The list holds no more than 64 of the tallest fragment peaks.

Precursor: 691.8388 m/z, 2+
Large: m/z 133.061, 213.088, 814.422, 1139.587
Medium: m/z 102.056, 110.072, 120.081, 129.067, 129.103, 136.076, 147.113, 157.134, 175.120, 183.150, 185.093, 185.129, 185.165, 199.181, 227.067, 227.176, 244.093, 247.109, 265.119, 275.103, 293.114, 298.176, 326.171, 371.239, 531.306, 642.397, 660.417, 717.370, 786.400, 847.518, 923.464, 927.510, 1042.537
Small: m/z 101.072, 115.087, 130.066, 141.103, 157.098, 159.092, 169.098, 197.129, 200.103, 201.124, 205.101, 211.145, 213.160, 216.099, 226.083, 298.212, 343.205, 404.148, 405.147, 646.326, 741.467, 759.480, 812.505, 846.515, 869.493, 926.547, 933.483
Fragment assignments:
101.072 imm. Q
141.103 int(PA-CO)
159.092 imm. W
169.098 int(PA)
175.120 y1
183.150 int(LP-CO)
185.093 int(PD-CO)
211.145 int(LP)
213.088 int(PD)
216.099 a2
226.083 b2-H2O
227.067 b2-NH3
244.093 b2
326.171 int(PDL)
531.306 y4
646.326 y5
717.370 y6
814.422 y7
927.510 y8
1042.537 y9
1139.587 y10
Proposed sequence: DQPDLPADWVAR, 0.99
Mods: none | Chemical formula: C61H91N17O20 | Monoisotopic mass: 1381.6626 Da | Intensity explained: 56% | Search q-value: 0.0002 | From protein: Mycocyclosin synthase (SRIMR7_00425, A0ABY3YTG3) | Organism: Streptomyces rimosus | Measured neutral mass: 1381.663 Da | Residues the ladder does not order: D1-Q2, W9-A11

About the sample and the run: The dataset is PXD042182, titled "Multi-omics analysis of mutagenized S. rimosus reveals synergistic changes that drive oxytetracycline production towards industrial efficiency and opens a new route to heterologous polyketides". The sample under study is from Streptomyces rimosus subsp. rimosus. Recorded for this sample: material: cells. Proteins were digested with trypsin. The instrument was Q Exactive HF. Note that fragments of known charge are reported as if singly charged.